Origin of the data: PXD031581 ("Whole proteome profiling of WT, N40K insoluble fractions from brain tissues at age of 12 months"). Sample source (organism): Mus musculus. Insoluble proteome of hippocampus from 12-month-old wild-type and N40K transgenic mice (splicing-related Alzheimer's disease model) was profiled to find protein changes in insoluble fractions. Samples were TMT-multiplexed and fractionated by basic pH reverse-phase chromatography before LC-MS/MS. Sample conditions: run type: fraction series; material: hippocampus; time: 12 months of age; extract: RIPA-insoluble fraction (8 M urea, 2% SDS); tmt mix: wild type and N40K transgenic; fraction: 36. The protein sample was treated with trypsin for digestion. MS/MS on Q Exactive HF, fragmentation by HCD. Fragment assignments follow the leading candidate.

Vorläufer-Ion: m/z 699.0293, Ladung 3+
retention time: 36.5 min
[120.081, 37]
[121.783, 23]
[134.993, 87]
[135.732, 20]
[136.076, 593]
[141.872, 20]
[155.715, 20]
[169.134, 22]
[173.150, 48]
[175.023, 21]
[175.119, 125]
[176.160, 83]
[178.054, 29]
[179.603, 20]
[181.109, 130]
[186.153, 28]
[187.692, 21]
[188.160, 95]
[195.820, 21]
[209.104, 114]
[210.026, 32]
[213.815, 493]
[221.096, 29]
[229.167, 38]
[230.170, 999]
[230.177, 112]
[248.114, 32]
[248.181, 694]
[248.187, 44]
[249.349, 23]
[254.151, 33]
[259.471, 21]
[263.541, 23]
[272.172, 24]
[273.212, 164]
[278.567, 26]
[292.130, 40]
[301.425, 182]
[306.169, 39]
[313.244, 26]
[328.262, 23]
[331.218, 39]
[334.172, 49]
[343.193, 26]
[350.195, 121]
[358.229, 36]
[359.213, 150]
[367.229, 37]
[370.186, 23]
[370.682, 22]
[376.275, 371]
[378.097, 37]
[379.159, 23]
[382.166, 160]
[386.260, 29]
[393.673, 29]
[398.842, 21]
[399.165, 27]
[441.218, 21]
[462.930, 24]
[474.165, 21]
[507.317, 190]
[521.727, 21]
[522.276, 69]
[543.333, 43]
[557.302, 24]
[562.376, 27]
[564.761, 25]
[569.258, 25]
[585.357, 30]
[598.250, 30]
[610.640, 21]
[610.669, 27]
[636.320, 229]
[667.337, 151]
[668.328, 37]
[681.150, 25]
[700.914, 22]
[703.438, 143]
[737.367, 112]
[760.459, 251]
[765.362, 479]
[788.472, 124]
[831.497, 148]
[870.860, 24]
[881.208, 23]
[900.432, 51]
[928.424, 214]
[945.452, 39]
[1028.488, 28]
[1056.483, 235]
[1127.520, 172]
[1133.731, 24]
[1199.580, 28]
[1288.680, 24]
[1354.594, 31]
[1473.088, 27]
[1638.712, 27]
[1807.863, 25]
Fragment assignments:
mz,ion
230.170,tag ion
136.076,immonium Y
765.362,b(4)
376.275,y(1)
760.459,y(5)
1056.483,b(6)
636.320,b(3)
928.424,b(5)
507.317,y(2)
1127.520,b(7)
359.213,b(1)
831.497,y(6)
703.438,y(4)
737.367,a(4)
522.276,b(2)
900.432,a(5)
331.218,a(1)
254.151,int(GPV)
1028.488,a(6)
Interpretation: [TMT6plex]-EYNEYQAHAGPVMK[TMT6plex], probability 0.99
Chemical formula: C88[13C]8H145N21[15N]2O27S; Calculated mass: 2094.0610 Da; Backbone bonds with an ion: 12 of 13; Taxon: Mus musculus; Observed mass: 2094.066 Da